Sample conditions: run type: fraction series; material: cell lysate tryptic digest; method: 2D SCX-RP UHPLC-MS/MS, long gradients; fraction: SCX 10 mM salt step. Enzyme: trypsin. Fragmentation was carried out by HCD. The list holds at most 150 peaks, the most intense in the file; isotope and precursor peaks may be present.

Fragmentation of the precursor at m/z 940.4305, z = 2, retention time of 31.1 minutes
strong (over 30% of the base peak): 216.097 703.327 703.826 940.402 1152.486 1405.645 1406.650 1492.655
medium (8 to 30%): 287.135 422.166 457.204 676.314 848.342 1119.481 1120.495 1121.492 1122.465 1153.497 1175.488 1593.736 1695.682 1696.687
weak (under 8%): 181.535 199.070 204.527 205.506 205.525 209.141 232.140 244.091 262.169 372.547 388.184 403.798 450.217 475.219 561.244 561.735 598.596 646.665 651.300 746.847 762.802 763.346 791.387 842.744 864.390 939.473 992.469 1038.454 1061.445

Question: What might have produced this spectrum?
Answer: TNATSPGVNSSTSPQ(+0.98)STDK
Certainty: 99%

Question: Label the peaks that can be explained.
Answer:
| m/z | ion |
|---|---|
| 199.07 | b2-NH3 |
| 216.10 | b2 |
| 287.14 | b3 |
| 388.18 | b4 |
| 450.22 | y4 |
| 457.20 | b5-H2O |
| 475.22 | b5 |
| 561.24 | y5-H2O |
| 676.31 | y6 |
| 703.33 | y14^2+ |
| 703.83 | y14^2+ iso1 |
| 746.85 | y15^2+ |
| 763.35 | y7 |
| 864.39 | y8 |
| 1038.45 | y10 |
| 1152.49 | y11 |
| 1153.50 | y11 iso1 |
| 1405.65 | y14 |
| 1406.65 | y14 iso1 |
| 1492.66 | y15 |
| 1593.74 | y16 |

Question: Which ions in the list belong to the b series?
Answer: b2, b3, b4 and b5.

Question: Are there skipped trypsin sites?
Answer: It has none.